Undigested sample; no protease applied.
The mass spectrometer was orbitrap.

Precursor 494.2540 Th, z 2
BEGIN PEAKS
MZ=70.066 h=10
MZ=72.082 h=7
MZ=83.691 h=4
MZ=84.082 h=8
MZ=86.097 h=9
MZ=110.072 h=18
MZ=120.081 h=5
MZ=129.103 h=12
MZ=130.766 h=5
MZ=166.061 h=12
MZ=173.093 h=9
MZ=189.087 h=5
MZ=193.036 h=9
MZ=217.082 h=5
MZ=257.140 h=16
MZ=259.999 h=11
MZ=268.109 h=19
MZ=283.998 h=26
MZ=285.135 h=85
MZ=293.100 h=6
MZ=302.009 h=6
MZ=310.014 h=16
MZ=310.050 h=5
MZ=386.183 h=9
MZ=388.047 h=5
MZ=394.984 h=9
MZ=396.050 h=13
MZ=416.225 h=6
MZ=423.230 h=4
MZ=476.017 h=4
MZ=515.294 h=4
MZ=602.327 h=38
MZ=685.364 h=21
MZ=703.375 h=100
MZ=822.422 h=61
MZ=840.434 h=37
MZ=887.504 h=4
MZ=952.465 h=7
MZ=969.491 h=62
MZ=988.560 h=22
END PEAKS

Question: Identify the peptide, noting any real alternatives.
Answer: FHTSVSRPG (very high)

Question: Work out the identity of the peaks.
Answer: y7 703.375, b2 285.135, y8-18 822.422, y6 602.327, y8 840.434, y7-18 685.364, H immonium 110.072, a2 257.140, P immonium 70.066, y2 173.093, b3 386.183, V immonium 72.082, y4 416.225, F immonium 120.081, internal-TS 189.087, y5 515.294

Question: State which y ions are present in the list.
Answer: y2, y4, y5, y6, y7 and y8.

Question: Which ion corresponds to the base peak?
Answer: m/z 703.375 = y7; the last 7 residues (TSVSRPG), charge 1+.